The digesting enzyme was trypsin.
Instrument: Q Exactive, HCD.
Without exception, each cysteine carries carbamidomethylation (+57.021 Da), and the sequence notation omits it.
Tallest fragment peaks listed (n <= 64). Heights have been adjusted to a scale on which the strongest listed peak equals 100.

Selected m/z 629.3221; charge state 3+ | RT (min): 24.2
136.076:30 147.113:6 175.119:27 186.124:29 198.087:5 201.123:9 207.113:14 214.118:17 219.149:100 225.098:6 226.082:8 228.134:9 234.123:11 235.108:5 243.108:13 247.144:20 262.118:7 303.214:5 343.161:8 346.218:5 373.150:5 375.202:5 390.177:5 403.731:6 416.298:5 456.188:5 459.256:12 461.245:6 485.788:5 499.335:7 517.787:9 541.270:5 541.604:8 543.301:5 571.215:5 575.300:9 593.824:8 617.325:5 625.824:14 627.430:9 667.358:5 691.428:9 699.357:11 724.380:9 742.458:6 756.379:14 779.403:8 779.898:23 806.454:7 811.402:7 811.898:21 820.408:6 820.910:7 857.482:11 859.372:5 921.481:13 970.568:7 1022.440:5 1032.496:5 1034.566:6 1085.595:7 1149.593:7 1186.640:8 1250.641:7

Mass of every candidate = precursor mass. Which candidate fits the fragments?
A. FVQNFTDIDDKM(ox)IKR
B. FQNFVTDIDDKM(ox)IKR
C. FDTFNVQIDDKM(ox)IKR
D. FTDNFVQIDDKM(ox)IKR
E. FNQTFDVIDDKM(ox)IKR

FVQNFTDIDDKM(ox)IKR, choice A.

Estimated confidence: secure, 99%
Assignments:
  175.12 y(1)
  219.15 a(2)
  228.13 internal VQ
  234.12 internal NF-CO
  243.11 internal QN
  247.14 b(2)
  262.12 internal NF
  303.21 y(2)
  346.22 y(5)^2
  375.20 b(3)
  390.18 internal QNF
  403.73 y(6)^2
  416.30 y(3)
  461.25 y(7)^2
  485.79 y(8)-CH4SO^2
  499.34 y(4)-CH4SO
  517.79 y(8)^2
  543.30 y(9)-CH4SO^2
  575.30 y(9)^2
  593.82 y(10)-CH4SO^2
  625.82 y(10)^2
  627.43 y(5)-CH4SO
  667.36 y(11)-CH4SO^2
  691.43 y(5)
  699.36 y(11)^2
  724.38 y(12)-CH4SO^2
  742.46 y(6)-CH4SO
  756.38 y(12)^2
  806.45 y(6)
  811.40 y(13)-H2O^2
  811.90 y(13)-NH3^2
  820.41 y(13)^2
  820.91 y(13)^2 M+1
  857.48 y(7)-CH4SO
  921.48 y(7)
  970.57 y(8)-CH4SO
  1034.57 y(8)
  1085.60 y(9)-CH4SO
  1149.59 y(9)
  1186.64 y(10)-CH4SO
  1250.64 y(10)